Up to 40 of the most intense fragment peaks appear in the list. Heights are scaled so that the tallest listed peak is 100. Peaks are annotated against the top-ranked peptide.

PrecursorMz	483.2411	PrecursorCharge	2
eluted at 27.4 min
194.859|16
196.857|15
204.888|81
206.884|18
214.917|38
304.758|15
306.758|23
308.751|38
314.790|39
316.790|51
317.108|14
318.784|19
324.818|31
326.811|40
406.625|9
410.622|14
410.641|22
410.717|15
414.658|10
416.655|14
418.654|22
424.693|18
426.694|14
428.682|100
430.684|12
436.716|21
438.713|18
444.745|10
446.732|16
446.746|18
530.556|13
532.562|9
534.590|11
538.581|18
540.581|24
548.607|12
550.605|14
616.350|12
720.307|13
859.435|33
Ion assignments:
- 616.350: y(6)
- 720.307: b(7)
Peptide call: [-17.0265]-QTHNNAAVK [0.90]
Monoisotopic mass: 964.4726 Da
Explained intensity: 3%
Bonds covered: 2 of 8
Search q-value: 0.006

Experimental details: Species listed for the study: Pan troglodytes and Pongo pygmaeus. Recorded for this sample: material: sperm cells. The peptides come from proteins digested with trypsin. Measurements were performed with Orbitrap Fusion as the instrument.